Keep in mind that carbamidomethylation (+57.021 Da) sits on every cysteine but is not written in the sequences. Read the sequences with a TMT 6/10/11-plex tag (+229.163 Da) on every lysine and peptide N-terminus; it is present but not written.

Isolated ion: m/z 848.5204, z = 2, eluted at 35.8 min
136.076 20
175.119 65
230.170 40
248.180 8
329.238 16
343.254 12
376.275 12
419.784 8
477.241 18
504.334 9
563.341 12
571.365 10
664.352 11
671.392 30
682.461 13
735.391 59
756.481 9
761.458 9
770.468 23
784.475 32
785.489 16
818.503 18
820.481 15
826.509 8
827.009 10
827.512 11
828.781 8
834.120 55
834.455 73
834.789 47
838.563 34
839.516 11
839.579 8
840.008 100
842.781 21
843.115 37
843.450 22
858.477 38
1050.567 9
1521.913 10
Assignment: VLEATDRPVLVVR
Conf.: 0.90
Modified residues: only the fixed ones
Elemental formula: C73[13C]4H135N20[15N]O21
Share of listed intensity explained: 38%
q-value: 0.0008
Precursor neutral mass: 1695.026 Da
Explained peaks: 840.008 parent-NH3++, 175.119 y1, 230.170 whole tag, 858.477 b6, 838.563 y7, 329.238 b1, 682.461 y6, 563.341 y10++, 839.516 parent-H2O++, 571.365 b3, 1521.913 b12, 761.458 b12++, 419.784 y7++

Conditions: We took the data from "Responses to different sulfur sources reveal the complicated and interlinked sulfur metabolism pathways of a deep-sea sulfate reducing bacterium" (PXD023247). Biological source: Oceanidesulfovibrio marinus. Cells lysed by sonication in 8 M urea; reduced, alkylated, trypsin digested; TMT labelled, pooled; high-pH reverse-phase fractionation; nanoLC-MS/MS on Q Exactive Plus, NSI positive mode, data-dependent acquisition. Experimental condition: run type: fraction series; strain: CS1; material: cells. The enzyme used for digestion was trypsin. Which instrument and fragmentation? Q Exactive Plus and HCD.